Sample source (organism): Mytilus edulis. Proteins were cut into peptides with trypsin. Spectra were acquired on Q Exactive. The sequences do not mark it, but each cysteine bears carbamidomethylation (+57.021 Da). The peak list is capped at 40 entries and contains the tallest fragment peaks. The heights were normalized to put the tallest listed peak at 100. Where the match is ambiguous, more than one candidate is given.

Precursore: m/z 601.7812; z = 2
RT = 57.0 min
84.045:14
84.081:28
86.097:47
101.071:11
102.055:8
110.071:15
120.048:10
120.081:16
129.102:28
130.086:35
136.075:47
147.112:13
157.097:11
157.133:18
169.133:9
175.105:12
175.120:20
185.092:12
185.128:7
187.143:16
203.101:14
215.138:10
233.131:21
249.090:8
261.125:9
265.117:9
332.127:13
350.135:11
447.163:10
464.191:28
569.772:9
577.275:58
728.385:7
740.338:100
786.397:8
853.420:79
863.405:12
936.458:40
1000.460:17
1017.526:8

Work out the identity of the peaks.
| m/z | ion |
|---|---|
| 84.045 | imm(E-H2O) |
| 86.097 | imm(L/I) |
| 102.055 | imm(E) |
| 136.075 | imm(Y) |
| 175.105 | a2 |
| 175.120 | y1 |
| 185.092 | b2-H2O |
| 203.101 | b2 |
| 233.131 | int M[Oxidation]L-CO |
| 249.090 | int TM[Oxidation] |
| 261.125 | int M[Oxidation]L |
| 332.127 | b3-H2O |
| 350.135 | b3 |
| 447.163 | y3-NH3 |
| 464.191 | y3 |
| 577.275 | y4 |
| 740.338 | y5 |
| 853.420 | y6 |
| 936.458 | y7-CH4SO |
| 1000.460 | y7 |

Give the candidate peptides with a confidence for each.
1) TTM[Oxidation]LYICER	0.99